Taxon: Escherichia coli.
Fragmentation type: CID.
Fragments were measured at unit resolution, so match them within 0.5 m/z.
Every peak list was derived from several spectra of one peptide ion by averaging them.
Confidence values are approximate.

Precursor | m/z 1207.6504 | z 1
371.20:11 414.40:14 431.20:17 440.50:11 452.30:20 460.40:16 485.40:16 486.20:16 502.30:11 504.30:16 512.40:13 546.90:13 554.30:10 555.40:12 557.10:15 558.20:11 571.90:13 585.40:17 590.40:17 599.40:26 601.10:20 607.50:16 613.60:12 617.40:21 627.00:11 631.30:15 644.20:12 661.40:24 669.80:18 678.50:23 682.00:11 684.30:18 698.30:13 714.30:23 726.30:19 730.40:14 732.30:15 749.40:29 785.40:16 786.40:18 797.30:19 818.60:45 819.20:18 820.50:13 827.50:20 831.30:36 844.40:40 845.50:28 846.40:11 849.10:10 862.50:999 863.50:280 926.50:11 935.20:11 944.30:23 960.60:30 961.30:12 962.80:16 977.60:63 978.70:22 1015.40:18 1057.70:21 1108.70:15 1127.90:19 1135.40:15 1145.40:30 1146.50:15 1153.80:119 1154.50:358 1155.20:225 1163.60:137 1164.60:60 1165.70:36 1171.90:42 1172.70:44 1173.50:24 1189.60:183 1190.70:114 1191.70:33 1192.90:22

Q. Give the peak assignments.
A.
| m/z | ion |
|---|---|
| 862.50 | y8 |
| 863.50 | y8 isotope |
| 1189.60 | precursor-H2O |
| 977.60 | y9 |
| 978.70 | y9 isotope |

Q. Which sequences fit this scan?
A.
  VMDLAAFTLAR (confidence 0.99)